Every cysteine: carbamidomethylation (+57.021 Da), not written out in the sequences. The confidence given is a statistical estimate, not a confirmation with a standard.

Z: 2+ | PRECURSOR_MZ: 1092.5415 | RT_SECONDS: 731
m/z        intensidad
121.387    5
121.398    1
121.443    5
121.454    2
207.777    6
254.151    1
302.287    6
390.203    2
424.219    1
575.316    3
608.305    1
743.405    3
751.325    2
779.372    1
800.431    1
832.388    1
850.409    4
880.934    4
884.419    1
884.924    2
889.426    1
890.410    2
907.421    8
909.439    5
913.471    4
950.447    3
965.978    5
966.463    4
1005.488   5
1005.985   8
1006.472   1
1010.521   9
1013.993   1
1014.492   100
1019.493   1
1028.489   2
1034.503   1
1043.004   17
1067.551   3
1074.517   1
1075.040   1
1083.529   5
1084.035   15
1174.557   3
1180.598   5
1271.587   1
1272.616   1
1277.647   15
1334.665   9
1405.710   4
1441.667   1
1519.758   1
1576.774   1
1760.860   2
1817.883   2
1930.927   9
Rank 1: VGPP(ox)GPSGNAGPP(ox)GPP(ox)GPAGKEGGK
Est. probability: 90%
Chemical formula: C93H146N28O33
From protein: Collagen alpha-1(I) chain (COL1A1, P02452)
Position in protein: 883-907
Protein's organism: Homo sapiens
Annotation: 254.151 is b3; 390.203 is y4; 424.219 is b5; 575.316 is y6; 608.305 is b7; 743.405 is y8; 779.372 is b9; 800.431 is y9; 832.388 is b10-H2O; 850.409 is b10; 880.934 is y20^2; 889.426 is b11-H2O; 890.410 is b11-NH3; 907.421 is b11; 909.439 is y21^2; 913.471 is y10; 965.978 is y22^2; 1005.488 is y23-H2O^2; 1005.985 is y23-NH3^2; 1010.521 is y11; 1014.492 is y23^2; 1019.493 is b24^2; 1034.503 is y24-NH3^2; 1043.004 is y24^2; 1067.551 is y12; 1083.529 is precursor-H2O^2; 1084.035 is precursor-NH3^2; 1174.557 is b14; 1180.598 is y13; 1271.587 is b15; 1277.647 is y14; 1334.665 is y15; 1405.710 is y16; 1441.667 is b17; 1519.758 is y17; 1576.774 is y18; 1760.860 is y20; 1817.883 is y21; 1930.927 is y22

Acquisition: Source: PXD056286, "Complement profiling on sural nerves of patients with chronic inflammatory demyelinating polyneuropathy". The sample was prepared from Homo sapiens. The sample: material: sural nerve. Protease used: trypsin. Acquisition: HCD on Q Exactive HF.